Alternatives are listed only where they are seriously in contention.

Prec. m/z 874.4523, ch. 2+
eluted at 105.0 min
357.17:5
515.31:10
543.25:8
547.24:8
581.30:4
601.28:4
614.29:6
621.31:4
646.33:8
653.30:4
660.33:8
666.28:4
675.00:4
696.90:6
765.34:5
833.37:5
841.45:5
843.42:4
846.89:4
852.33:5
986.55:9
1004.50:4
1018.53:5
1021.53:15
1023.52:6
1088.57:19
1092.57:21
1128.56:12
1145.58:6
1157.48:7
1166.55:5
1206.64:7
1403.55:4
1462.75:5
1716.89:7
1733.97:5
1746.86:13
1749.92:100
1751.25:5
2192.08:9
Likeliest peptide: NLEWIAGGTW(+3.99)TPSALK
ID confidence: 35%
Next best: -
Ion assignments: [(515.31, "y5"), (1021.53, "y10"), (1092.57, "y11"), (357.17, "b3"), (543.25, "b4"), (1004.50, "y10-NH3")]

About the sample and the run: The sample originates from Homo sapiens. Experimental condition: material: esophageal biopsy. Protein cleavage by trypsin. Note that the instrument was timsTOF Pro 2.